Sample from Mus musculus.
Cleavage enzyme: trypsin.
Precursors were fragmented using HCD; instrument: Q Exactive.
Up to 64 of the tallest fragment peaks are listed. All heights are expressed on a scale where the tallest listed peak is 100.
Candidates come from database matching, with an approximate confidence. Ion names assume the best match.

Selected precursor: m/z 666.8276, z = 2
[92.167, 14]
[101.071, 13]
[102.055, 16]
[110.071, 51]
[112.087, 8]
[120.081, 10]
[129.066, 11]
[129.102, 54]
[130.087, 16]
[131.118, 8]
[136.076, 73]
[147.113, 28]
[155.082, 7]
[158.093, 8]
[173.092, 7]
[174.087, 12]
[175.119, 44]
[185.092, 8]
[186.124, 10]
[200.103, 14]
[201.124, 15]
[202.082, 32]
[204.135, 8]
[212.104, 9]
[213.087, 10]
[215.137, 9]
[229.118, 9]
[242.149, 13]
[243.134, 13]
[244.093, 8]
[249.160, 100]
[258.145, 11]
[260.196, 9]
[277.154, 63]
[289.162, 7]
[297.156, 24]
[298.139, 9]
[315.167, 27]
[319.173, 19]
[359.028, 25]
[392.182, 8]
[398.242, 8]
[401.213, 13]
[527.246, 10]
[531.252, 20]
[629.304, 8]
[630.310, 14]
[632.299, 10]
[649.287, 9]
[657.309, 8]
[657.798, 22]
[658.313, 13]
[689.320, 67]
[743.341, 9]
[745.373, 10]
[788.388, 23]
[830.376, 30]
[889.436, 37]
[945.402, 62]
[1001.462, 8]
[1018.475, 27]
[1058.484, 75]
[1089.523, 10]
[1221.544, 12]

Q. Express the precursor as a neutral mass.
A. 1331.641 Da, from (m/z − 1.00728) × 2.

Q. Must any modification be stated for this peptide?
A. No modifications to list.

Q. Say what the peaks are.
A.
mz,ion
102.055,imm. E
112.087,imm. R-NH3
158.093,y1-NH3
174.087,a2
175.119,y1
202.082,b2
258.145,TVG internal
297.156,b3-H2O
298.139,b3-NH3
315.167,b3
319.173,y3
527.246,b5-H2O
531.252,y5
632.299,y6
658.313,precursor-NH3²⁺
689.320,y7
788.388,y8
889.436,y9
1001.462,y10-NH3
1018.475,y10

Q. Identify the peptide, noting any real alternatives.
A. NSLETVGTPDSGR
ID confidence: 99%
Next best: none found

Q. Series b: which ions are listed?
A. b2 and b3.

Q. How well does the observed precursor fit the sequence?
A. By calculation the m/z is 666.8231, which means an error of +6.7 ppm.

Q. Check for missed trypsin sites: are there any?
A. Missed sites: 0.